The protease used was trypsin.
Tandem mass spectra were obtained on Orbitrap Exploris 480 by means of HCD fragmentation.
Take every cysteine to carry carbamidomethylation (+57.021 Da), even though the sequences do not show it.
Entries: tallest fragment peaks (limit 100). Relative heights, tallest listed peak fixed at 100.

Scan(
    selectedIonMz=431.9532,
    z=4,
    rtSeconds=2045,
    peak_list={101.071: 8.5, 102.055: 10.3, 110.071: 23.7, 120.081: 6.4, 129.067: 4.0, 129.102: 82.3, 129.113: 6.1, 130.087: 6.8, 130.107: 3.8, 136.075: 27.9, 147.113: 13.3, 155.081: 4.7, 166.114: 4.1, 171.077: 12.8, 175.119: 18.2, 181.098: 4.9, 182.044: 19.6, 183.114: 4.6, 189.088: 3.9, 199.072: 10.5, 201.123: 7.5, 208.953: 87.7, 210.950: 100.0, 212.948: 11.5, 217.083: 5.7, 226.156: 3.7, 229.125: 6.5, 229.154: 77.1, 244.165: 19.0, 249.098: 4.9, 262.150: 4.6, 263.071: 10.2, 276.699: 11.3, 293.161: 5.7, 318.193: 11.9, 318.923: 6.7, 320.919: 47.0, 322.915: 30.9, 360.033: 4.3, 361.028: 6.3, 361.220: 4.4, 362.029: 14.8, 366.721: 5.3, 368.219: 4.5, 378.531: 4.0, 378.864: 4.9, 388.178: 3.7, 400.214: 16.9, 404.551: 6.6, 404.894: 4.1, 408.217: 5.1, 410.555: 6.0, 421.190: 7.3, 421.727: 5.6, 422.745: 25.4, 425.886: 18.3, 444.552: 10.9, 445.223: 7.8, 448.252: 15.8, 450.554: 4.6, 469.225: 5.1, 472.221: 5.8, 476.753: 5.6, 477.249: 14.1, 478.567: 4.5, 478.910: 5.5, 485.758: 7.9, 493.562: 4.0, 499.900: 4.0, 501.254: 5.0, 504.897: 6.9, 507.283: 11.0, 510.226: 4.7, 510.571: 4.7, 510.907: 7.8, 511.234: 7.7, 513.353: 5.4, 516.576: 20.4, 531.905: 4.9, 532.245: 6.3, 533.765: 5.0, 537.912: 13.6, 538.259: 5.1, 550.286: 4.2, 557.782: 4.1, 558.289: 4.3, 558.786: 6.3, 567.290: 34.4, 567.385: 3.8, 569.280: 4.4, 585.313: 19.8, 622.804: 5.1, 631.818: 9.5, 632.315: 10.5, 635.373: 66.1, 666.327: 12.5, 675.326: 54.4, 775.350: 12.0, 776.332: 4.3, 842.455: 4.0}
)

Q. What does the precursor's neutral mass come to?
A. 1723.784 Da, from (m/z − 1.00728) × 4.

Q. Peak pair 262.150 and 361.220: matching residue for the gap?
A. The spacing comes out at 99.070. That corresponds to valine (V), residue mass 99.068.

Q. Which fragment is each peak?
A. 175.119 y1+ +R, 262.150 y2+ +S, 361.220 y3+ +V, 448.252 y4+ +S, 585.313 y5+ +H, 293.161 y5++, 842.455 y7+ +EK, 421.727 y7++, 485.758 y8++ +Q, 567.290 y9++ +Y, 378.531 y9+++, 631.818 y10++ +E, 675.326 y11++ +S, 450.554 y11+++, 537.912 y13+++ +DM(+15.99), 476.753 y8-H2O++, 477.249 y8-NH3++, 558.289 y9-H2O++, 558.786 y9-NH3++, 622.804 y10-H2O++, 666.327 y11-H2O++, 201.123 a2+, 101.071 Imm-Q, 102.055 Imm-E, 110.071 Imm-H, 129.113 Imm-R, 136.075 Imm-Y, 378.864 y9+++ iso1, 632.315 y10++ iso1

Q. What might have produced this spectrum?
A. {"IDM(+15.99)SEYQEKHSVSR": "99%"}

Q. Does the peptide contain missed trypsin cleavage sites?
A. 1 missed, following K9.

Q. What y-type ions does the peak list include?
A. y1, y2, y3, y4, y5, y7, y8, y9, y10, y11 and y13.

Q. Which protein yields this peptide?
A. Chaperone protein ClpB (clpB, Q89YY3, Bacteroides thetaiotaomicron), residues 630 to 643; number of other genes with the same peptide: 3.

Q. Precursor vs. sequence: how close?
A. Error in ppm: +0.1 (calculated m/z 431.9532).